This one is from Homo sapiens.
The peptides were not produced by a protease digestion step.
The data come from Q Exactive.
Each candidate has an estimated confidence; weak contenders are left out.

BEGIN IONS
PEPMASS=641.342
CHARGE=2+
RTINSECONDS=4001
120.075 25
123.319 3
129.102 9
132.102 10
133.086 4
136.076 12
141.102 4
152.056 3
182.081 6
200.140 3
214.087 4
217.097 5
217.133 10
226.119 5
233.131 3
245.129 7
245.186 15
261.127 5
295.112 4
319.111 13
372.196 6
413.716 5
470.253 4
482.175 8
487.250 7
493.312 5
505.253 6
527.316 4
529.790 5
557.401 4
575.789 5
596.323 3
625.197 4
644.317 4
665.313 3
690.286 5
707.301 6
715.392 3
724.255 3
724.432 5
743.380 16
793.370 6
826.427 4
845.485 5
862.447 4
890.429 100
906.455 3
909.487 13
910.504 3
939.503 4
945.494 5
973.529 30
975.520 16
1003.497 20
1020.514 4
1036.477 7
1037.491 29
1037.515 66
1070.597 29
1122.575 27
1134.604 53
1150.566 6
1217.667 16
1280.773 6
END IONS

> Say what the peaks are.
132.102 = y1 | 217.133 = a2 | 245.129 = b2 | 245.186 = y2 | 372.196 = b6(2+) | 575.789 = b9(2+) | 644.317 = b5 | 715.392 = a6 | 743.380 = b6 | 845.485 = y7-CH4SO | 909.487 = y7 | 1020.514 = y8-NH3 | 1037.491 = b8 | 1070.597 = y9-CH4SO | 1122.575 = a9 | 1134.604 = y9 | 1150.566 = b9

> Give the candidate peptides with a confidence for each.
FPQDRVFM(+15.99)LL (very strong)

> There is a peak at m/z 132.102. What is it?
m/z 132.102 represents y1, namely the last residue (L), charge 1+.

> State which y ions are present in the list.
y1, y2, y7 and y9.

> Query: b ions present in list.
b2, b5, b6, b8 and b9.